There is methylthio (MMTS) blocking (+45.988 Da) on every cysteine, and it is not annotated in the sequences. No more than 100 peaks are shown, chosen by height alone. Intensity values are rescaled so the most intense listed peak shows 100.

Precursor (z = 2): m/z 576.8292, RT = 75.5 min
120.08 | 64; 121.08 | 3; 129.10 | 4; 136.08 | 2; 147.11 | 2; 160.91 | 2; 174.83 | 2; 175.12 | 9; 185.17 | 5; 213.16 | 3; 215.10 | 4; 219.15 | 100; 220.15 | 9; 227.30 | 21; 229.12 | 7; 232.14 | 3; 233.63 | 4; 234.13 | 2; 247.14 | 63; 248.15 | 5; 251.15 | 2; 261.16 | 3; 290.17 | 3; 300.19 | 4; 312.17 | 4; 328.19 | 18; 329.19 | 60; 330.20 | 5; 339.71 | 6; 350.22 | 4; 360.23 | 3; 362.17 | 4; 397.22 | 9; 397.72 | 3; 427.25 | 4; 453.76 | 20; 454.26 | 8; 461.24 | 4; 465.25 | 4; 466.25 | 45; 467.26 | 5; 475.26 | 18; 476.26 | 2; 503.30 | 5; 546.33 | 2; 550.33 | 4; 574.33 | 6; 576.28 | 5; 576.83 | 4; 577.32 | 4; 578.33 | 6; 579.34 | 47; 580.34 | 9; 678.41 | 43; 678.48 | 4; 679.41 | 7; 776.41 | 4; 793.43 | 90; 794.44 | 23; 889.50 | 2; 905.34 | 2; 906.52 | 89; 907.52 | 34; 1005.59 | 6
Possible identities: {"FVIDVLHPGR": "99%"}
Formula: C54H85N15O13
Error: -1.1 ppm
Bond coverage: 9 of 9
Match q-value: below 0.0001
Neutral mass: 1151.644 Da
Cleavage: one end was not made by the enzyme
Order not shown by the fragments: none
Peak assignments: 175.12 y1; 232.14 y2; 329.19 y3; 466.25 y4; 579.34 y5; 290.17 y5^2; 678.41 y6; 339.71 y6^2; 793.43 y7; 397.22 y7^2; 906.52 y8; 453.76 y8^2; 1005.59 y9; 503.30 y9^2; 247.14 b2; 360.23 b3; 475.26 b4; 574.33 b5; 312.17 y3-NH3; 776.41 y7-NH3; 889.50 y8-NH3; 219.15 a2; 546.33 a5; 576.83 prec^2; 185.17 int. VI-CO; 213.16 int. VI; 215.10 int. DV; 229.12 int. ID; 251.15 int. LH; 328.19 int. VID; 350.22 int. VLH; 427.25 int. VIDV; 465.25 int. DVLH; 120.08 immonium F; 121.08 immonium F 13C; 220.15 a2 13C; 248.15 b2 13C; 330.20 y3 13C; 397.72 y7^2 13C; 454.26 y8^2 13C; 467.26 y4 13C; 476.26 b4 13C; 580.34 y5 13C; 679.41 y6 13C; 794.44 y7 13C; 907.52 y8 13C

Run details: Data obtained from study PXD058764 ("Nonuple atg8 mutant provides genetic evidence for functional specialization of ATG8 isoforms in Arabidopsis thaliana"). The biological source of the sample is Arabidopsis thaliana. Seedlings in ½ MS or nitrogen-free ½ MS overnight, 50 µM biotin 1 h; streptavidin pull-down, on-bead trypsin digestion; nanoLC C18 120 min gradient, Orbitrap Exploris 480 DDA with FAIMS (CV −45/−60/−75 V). Conditions of this sample: strain: Col-0; material: seedlings, 7-day-old; extract: streptavidin pull-down of biotinylated proteins, on-bead trypsin digest. Peptides were produced with trypsin as the protease. Peptides were fragmented with HCD and the spectra were recorded on Orbitrap Exploris 480.